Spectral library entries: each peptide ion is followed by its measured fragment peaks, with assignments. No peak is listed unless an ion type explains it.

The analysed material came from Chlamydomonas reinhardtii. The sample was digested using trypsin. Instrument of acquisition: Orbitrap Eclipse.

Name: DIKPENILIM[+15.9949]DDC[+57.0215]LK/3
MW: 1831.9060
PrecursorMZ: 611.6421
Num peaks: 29
199.180 105 internal IL-28
201.123 194 a2
227.176 56 internal IL
229.118 89 b2
260.196 62 y2
341.145 129 internal PEN
399.162 97 y6(2+)
405.721 156 b7(2+)
420.227 84 y3
454.230 132 internal PENI
455.704 334 y7(2+)
462.264 168 b8(2+)
469.241 93 internal KPEN
512.245 99 y8(2+)
535.254 143 y4
538.127 86 internal M[+15.9949]DDC[+57.0215]
567.315 78 internal PENIL
650.281 384 y5
697.351 714 b6
733.318 309 y6-64
793.407 70 b7-17
797.316 887 y6
810.435 999 b7
846.401 340 y7-64
850.446 132 y14-18(2+)
910.400 996 y7
923.517 352 b8
959.487 117 y8-64
1023.484 266 y8
Conf.: 0.99